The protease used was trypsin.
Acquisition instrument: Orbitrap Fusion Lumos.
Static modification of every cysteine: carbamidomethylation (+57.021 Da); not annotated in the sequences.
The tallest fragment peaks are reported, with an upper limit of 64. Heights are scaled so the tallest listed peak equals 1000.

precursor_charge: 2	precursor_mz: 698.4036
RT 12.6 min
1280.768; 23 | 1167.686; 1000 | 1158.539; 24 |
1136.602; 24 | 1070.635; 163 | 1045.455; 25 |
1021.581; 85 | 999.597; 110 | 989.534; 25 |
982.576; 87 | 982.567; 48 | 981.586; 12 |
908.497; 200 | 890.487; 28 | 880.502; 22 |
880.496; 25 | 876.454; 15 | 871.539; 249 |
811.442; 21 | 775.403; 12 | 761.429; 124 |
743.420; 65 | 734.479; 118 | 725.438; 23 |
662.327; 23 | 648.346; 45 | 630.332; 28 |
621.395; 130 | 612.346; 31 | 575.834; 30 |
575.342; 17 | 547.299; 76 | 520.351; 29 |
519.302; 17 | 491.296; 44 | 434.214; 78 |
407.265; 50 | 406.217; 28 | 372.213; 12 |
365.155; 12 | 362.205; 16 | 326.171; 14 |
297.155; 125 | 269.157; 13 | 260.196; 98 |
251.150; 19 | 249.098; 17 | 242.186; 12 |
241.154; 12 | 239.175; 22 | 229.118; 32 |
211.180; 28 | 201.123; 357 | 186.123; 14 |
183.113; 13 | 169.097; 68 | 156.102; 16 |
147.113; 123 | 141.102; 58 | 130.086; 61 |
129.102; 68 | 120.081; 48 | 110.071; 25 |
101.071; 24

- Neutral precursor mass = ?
  1394.793 Da, where the mass equals 2 times (m/z − 1.00728).

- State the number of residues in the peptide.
  A total of 12 residues.

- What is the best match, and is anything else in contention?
  DIPAQHITLFLK
Match confidence: 0.99
Alternative assignments: nothing close

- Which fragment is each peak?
    101.071 Imm-Q
  110.071 Imm-H
  120.081 Imm-F
  129.102 y1-18
  130.086 y1-17
  141.102 internal-PA-28
  147.113 y1
  169.097 internal-PA
  201.123 a2
  229.118 b2
  242.186 y2-18
  251.150 internal-HI
  260.196 y2
  297.155 internal-PAQ
  326.171 b3
  362.205 internal-TLF
  407.265 y3
  434.214 internal-PAQH
  491.296 y8-18^2
  520.351 y4
  547.299 internal-PAQHI
  575.342 y10-18^2
  575.834 y10-17^2
  621.395 y5
  648.346 internal-PAQHIT
  662.327 b6
  734.479 y6
  775.403 b7
  871.539 y7
  876.454 b8
  981.586 y8-18
  982.576 y8-17
  989.534 b9
  999.597 y8
  1070.635 y9
  1136.602 b10
  1167.686 y10
  1280.768 y11

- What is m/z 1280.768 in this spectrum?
  The peak at m/z 1280.768 comes from y11, that is, the last 11 residues (IPAQHITLFLK), charge 1+.

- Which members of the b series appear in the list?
  b2, b3, b6, b7, b8, b9 and b10.

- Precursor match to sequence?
  The calculated m/z equals 698.4034; accordingly, the error equals +0.3 ppm.